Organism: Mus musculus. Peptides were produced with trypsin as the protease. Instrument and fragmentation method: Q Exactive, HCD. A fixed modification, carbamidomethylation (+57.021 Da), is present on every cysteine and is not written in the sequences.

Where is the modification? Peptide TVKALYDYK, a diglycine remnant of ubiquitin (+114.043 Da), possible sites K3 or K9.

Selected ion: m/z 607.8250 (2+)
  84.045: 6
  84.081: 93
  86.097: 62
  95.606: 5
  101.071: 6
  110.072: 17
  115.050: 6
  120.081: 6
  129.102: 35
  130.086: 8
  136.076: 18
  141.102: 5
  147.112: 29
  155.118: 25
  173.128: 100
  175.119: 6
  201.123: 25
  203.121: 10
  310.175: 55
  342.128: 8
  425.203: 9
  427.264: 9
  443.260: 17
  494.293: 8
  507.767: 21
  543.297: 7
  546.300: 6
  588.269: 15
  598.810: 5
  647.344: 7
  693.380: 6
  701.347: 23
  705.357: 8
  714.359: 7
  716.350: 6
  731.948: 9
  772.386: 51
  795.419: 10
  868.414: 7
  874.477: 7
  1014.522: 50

The signal assigned to y1 at 147.112, y2 at 310.175 and y6 at 772.386 is compatible with K3 and not with K9. The site of modification is K3; the peptide is TVK[+114.0429]ALYDYK.

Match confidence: 99%
Fragment assignments: 173.13 a2, 84.08 immonium K-NH3, 86.10 immonium L/I, 310.18 y2, 772.39 y6, 1014.52 y7, 129.10 y1-H2O, 147.11 y1, 201.12 b2, 701.35 y5, 507.77 y7^2, 136.08 immonium Y, 443.26 b3, 588.27 y4, 427.26 int(K[+114.0429]AL), 425.20 y3, 130.09 y1-NH3